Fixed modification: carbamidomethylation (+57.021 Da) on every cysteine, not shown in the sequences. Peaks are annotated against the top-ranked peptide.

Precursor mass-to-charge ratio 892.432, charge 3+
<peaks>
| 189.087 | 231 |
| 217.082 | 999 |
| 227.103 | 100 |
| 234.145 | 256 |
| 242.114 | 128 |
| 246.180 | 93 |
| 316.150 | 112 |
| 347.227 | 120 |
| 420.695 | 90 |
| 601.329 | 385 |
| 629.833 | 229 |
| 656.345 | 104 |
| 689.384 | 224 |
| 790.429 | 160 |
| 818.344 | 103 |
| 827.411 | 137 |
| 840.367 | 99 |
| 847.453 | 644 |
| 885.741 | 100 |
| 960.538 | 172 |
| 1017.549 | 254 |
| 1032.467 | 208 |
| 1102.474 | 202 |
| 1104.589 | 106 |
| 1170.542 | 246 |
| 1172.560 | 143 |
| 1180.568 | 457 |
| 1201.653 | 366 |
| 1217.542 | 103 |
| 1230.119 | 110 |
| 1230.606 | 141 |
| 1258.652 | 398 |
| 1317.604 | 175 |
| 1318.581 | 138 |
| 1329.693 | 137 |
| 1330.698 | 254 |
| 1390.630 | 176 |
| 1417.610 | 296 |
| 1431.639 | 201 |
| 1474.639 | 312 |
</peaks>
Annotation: y2 +SK (234.145) | y3 +I (347.227) | y7 (689.384) | y8 +T (790.429) | y9 +G (847.453) | y10 +L (960.538) | y11 +G (1017.549) | y12 +S (1104.589) | y13 +P (1201.653) | y13++ (601.329) | y14 +G (1258.652) | y14++ (629.833) | y15 +A (1329.693) | y23++ (1180.568) | y24++ +V (1230.119) | b2 +SE (217.082) | b3 +V (316.150) | b12 (1417.610) | b13 +G (1474.639) | y15-H2O++ (656.345) | a2 (189.087) | int(PE) (227.103) | int(GPS) (242.114)
Best candidate: SEVPERPNNCYAGPSGLGTGGLDISK - confident
PTMs: only the fixed ones | Formula: C112H179N33O41S | Theoretical neutral mass: 2674.2657 Da | Matched intensity: 71% | Cleavages seen: 13 of 25 | Species: Mus musculus | Measured neutral mass: 2674.274 Da | Residues whose order the peaks leave open: S1-E2, P4-Y11, G20-D23, S25-K26

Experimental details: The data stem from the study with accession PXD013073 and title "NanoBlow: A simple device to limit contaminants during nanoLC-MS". organism=Mus musculus. Sample conditions: material: brain tryptic digest; dose: 100 ng peptide injected. Protein digestion was performed with trypsin. How were the spectra acquired? On Q Exactive, using HCD.